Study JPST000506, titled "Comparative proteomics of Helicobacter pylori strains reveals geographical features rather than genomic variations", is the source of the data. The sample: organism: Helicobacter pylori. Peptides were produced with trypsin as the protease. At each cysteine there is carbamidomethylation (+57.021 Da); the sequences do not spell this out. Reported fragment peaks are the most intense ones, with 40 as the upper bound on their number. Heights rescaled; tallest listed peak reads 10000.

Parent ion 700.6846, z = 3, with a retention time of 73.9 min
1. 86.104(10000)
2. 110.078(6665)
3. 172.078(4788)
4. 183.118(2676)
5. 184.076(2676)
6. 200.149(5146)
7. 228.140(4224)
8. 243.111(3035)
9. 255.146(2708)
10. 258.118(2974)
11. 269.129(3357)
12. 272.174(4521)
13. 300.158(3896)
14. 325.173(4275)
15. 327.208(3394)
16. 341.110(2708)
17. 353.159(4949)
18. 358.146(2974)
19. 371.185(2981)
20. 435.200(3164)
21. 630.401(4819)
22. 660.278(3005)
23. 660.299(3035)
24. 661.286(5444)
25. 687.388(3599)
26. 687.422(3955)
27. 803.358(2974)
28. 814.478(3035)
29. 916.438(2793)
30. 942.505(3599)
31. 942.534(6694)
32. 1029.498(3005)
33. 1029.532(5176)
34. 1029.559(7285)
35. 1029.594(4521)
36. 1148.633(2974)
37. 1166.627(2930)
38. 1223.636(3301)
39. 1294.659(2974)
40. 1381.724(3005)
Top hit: NGADALISAGHSGATM(ox)GLATLR
Probability: 60%
Other possibilities: n/a
Marked peaks:
1. 86.104(10000) [n/a]
2. 110.078(6665) [n/a]
3. 172.078(4788) [b2]
4. 183.118(2676) [n/a]
5. 184.076(2676) [n/a]
6. 200.149(5146) [n/a]
7. 228.140(4224) [n/a]
8. 243.111(3035) [b3]
9. 255.146(2708) [n/a]
10. 258.118(2974) [n/a]
11. 269.129(3357) [n/a]
12. 272.174(4521) [n/a]
13. 300.158(3896) [n/a]
14. 325.173(4275) [n/a]
15. 327.208(3394) [n/a]
16. 341.110(2708) [b4-NH3]
17. 353.159(4949) [n/a]
18. 358.146(2974) [b4]
19. 371.185(2981) [n/a]
20. 435.200(3164) [n/a]
21. 630.401(4819) [y6]
22. 660.278(3005) [n/a]
23. 660.299(3035) [n/a]
24. 661.286(5444) [n/a]
25. 687.388(3599) [n/a]
26. 687.422(3955) [n/a]
27. 803.358(2974) [n/a]
28. 814.478(3035) [y8-CH4SO]
29. 916.438(2793) [n/a]
30. 942.505(3599) [n/a]
31. 942.534(6694) [y10-CH4SO]
32. 1029.498(3005) [n/a]
33. 1029.532(5176) [n/a]
34. 1029.559(7285) [y11-CH4SO]
35. 1029.594(4521) [n/a]
36. 1148.633(2974) [n/a]
37. 1166.627(2930) [y12-CH4SO]
38. 1223.636(3301) [y13-CH4SO]
39. 1294.659(2974) [n/a]
40. 1381.724(3005) [y15-CH4SO]